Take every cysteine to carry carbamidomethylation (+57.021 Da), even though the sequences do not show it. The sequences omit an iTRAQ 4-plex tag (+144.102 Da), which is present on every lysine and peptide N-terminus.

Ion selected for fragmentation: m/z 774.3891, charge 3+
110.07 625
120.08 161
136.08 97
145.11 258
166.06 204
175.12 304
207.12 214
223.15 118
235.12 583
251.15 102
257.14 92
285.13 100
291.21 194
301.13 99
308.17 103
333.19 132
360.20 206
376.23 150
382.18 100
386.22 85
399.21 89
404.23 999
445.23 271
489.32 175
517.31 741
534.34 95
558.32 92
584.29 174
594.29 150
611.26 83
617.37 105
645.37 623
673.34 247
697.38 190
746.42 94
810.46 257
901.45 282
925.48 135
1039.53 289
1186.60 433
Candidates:
  YHIDLDPHFNDILGQHSR (0.99)
Modifications: only the fixed ones
Formula: C101[13C]3H153N30[15N]O30
Calculated mass: 2320.1471 Da
Matched intensity: 57%
Bond coverage: 13 of 17
Neutral mass: 2320.145 Da
Explained peaks:
* 175.12 = y1
* 399.21 = y3
* 584.29 = y5
* 697.38 = y6
* 810.46 = y7
* 925.48 = y8
* 1039.53 = y9
* 1186.60 = y10
* 308.17 = b1
* 445.23 = b2
* 558.32 = b3
* 673.34 = b4
* 901.45 = b6
* 382.18 = y3-NH3
* 207.12 = internal-PH-CO
* 223.15 = internal-HI-CO
* 235.12 = internal-PH
* 251.15 = internal-HI
* 257.14 = internal-HF-CO
* 285.13 = internal-HF
* 611.26 = internal-PHFND
* 110.07 = immonium H
* 120.08 = immonium F
* 136.08 = immonium Y
* 145.11 = tag ion

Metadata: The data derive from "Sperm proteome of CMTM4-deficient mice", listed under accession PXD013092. Sample from Mus musculus. Conditions of this sample: material: sperm; itraq mix: Cmtm4 knockout and wild type. Peptides were produced with trypsin as the protease. Acquisition instrument: Q Exactive.